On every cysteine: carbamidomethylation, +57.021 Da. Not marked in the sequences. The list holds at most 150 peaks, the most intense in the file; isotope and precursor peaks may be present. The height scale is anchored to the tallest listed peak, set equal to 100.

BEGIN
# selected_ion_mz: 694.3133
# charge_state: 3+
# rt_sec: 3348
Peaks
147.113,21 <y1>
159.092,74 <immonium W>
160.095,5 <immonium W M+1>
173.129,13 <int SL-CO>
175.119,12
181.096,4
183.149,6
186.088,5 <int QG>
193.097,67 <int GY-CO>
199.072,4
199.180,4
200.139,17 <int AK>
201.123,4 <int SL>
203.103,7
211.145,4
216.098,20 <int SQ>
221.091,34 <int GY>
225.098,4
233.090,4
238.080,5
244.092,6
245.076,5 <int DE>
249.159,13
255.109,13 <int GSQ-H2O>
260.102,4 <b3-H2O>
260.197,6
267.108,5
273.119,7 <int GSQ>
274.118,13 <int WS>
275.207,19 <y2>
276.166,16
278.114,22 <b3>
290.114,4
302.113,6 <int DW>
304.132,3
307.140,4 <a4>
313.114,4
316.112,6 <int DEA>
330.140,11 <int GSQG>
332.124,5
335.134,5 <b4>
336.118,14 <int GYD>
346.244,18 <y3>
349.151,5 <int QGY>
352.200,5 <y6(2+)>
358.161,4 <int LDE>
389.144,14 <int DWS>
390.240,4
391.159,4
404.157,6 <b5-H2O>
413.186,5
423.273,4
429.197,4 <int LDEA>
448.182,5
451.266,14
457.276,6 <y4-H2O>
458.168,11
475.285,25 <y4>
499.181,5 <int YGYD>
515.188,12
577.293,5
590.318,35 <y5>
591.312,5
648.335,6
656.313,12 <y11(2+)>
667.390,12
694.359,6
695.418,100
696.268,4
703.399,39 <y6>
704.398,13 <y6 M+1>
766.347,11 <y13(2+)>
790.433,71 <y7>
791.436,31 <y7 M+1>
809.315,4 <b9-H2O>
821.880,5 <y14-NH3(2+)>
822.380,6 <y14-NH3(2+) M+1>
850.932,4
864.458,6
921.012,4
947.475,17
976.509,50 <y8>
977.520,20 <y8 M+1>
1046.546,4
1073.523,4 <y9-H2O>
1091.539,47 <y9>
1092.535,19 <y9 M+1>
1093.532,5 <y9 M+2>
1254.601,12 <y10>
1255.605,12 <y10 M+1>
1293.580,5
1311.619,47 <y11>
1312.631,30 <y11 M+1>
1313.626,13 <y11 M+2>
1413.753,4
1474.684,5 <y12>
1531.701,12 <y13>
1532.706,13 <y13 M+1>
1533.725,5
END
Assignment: GGYGSQGYGYDWSLDEAKK [99%]
Modifications: none | Theoretical neutral mass: 2079.9174 Da | Matched intensity: 74% | Backbone bonds with an ion: 15 of 18 | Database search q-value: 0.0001 | Species: Dreissena polymorpha | Order not fixed by the main ion series: G1-Y3, S5-Q6
Looks chimeric with: TEPLTKPGNVVGLEASVDTR/3 at m/z 695.04, with y1 175.119, y2 276.166, y5 577.293, y6 648.335, y9 947.475, y10 1046.546

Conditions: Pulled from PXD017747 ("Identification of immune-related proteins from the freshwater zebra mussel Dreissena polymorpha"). This one is from Dreissena polymorpha. The proteins were cleaved with trypsin. MS instrument: Q Exactive HF.